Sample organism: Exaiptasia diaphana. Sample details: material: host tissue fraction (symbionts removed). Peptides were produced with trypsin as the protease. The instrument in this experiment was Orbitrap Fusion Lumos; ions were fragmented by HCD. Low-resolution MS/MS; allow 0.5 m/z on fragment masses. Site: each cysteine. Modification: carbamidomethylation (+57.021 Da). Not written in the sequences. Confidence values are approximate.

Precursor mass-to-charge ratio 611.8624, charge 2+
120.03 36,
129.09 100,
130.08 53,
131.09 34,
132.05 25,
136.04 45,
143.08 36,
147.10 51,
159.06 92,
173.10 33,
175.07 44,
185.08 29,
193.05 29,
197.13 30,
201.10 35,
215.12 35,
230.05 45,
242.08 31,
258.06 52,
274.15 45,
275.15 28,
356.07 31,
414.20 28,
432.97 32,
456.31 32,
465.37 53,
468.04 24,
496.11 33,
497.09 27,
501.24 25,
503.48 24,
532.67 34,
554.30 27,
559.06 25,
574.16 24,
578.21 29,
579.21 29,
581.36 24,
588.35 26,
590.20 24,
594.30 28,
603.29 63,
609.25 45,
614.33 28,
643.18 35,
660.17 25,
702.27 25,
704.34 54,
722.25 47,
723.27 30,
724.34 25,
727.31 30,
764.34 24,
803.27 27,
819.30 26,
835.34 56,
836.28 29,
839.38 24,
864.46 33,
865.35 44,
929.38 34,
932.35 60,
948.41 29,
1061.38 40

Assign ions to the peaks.
129.09 -> y1-H2O; 147.10 -> y1; 159.06 -> b2; 230.05 -> b3; 275.15 -> y2; 432.97 -> y7++; 496.11 -> b5; 501.24 -> y4; 609.25 -> b6; 614.33 -> y5; 704.34 -> b7-H2O; 722.25 -> b7; 835.34 -> b8; 836.28 -> b8 isotope; 864.46 -> y7; 948.41 -> b9

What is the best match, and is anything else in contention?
{"SAAEHLILLQK": "99%"}

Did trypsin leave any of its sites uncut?
Zero.

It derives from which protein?
HP domain-containing protein (A0A913X6B7), residues 753 to 763.

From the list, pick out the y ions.
y1, y2, y4, y5 and y7.

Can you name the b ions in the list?
b2, b3, b5, b6, b7, b8 and b9.